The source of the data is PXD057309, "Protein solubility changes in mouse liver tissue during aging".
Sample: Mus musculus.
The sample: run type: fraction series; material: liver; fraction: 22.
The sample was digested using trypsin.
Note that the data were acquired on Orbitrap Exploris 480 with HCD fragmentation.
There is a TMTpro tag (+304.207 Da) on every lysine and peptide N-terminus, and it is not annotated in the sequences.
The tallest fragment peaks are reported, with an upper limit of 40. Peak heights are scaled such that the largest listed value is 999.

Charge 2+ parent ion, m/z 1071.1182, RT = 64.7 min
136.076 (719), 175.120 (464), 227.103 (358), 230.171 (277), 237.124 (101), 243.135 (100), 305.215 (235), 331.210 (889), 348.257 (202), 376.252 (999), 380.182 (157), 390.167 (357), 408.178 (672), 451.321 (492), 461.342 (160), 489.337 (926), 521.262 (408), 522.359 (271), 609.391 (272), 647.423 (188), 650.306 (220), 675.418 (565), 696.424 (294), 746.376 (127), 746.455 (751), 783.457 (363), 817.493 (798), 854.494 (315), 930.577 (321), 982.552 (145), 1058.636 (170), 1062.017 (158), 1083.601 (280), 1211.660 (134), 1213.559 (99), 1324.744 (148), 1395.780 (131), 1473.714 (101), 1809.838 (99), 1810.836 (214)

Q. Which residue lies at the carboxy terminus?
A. Lysine (K)

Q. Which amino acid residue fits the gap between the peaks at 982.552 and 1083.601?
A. The spacing comes out at 101.049. That corresponds to threonine (T), residue mass 101.048.

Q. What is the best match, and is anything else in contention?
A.
  AIWAALQTQASSSAK: 99%

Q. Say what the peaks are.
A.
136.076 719 unknown
175.120 464 unknown
227.103 358 unknown
230.171 277 unknown
237.124 101 unknown
243.135 100 unknown
305.215 235 cleaved tag
331.210 889 unknown
348.257 202 a1+
376.252 999 b1+
380.182 157 unknown
390.167 357 unknown
408.178 672 unknown
451.321 492 y1+
461.342 160 a2+
489.337 926 b2+
521.262 408 unknown
522.359 271 y2+
609.391 272 y3+
647.423 188 a3+
650.306 220 unknown
675.418 565 b3+
696.424 294 y4+
746.376 127 unknown
746.455 751 b4+
783.457 363 y5+
817.493 798 b5+
854.494 315 y6+
930.577 321 b6+
982.552 145 y7+
1058.636 170 b7+
1062.017 158 unknown
1083.601 280 y8+
1211.660 134 y9+
1213.559 99 unknown
1324.744 148 y10+
1395.780 131 y11+
1473.714 101 unknown
1809.838 99 unknown
1810.836 214 unknown

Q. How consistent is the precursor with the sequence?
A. The deviation from the calculated m/z of 1071.1142 is +3.8 ppm.